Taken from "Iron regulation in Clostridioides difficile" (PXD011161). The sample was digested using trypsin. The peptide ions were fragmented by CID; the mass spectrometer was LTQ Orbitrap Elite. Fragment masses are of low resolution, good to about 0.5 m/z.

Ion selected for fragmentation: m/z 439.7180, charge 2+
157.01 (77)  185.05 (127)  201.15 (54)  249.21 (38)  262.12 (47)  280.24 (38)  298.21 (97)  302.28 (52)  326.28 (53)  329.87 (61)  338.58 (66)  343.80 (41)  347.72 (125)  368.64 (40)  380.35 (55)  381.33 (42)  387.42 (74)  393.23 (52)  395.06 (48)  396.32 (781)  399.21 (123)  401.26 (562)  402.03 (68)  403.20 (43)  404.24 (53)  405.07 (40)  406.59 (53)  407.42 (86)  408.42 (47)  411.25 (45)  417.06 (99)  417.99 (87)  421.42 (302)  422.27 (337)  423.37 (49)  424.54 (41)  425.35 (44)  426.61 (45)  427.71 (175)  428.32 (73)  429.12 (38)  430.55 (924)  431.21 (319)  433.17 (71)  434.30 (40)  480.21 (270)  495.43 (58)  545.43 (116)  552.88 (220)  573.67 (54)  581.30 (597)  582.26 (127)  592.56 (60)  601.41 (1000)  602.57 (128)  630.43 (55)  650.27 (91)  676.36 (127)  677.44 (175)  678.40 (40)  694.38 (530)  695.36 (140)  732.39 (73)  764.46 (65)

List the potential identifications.
SPLTSMDK [0.99]

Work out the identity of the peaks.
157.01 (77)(?)  185.05 (127)(b(2))  201.15 (54)(?)  249.21 (38)(?)  262.12 (47)(y(2))  280.24 (38)(b(3)-H2O)  298.21 (97)(b(3))  302.28 (52)(?)  326.28 (53)(?)  329.87 (61)(?)  338.58 (66)(?)  343.80 (41)(?)  347.72 (125)(y(6)++)  368.64 (40)(?)  380.35 (55)(?)  381.33 (42)(?)  387.42 (74)(?)  393.23 (52)(y(3))  395.06 (48)(?)  396.32 (781)(y(7)++)  399.21 (123)(b(4))  401.26 (562)(?)  402.03 (68)(?)  403.20 (43)(?)  404.24 (53)(?)  405.07 (40)(?)  406.59 (53)(?)  407.42 (86)(?)  408.42 (47)(?)  411.25 (45)(?)  417.06 (99)(?)  417.99 (87)(?)  421.42 (302)(?)  422.27 (337)(?)  423.37 (49)(?)  424.54 (41)(?)  425.35 (44)(?)  426.61 (45)(?)  427.71 (175)(?)  428.32 (73)(?)  429.12 (38)(?)  430.55 (924)(precursor-H2O++)  431.21 (319)(?)  433.17 (71)(?)  434.30 (40)(?)  480.21 (270)(y(4))  495.43 (58)(?)  545.43 (116)(?)  552.88 (220)(?)  573.67 (54)(?)  581.30 (597)(y(5))  582.26 (127)(y(5) iso1)  592.56 (60)(?)  601.41 (1000)(?)  602.57 (128)(?)  630.43 (55)(?)  650.27 (91)(?)  676.36 (127)(y(6)-H2O)  677.44 (175)(?)  678.40 (40)(?)  694.38 (530)(y(6))  695.36 (140)(y(6) iso1)  732.39 (73)(b(7))  764.46 (65)(?)

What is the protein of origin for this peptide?
Transporter, Major Facilitator Superfamily (MFS) (dtpT_2, A0AB74R4Q3), residues 229 to 236; number of other genes with the same peptide: 3.

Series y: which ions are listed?
y2, y3, y4, y5, y6 and y7.

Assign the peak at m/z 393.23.
What appears at m/z 393.23 is y(3), namely the last 3 residues (MDK), charge 1+.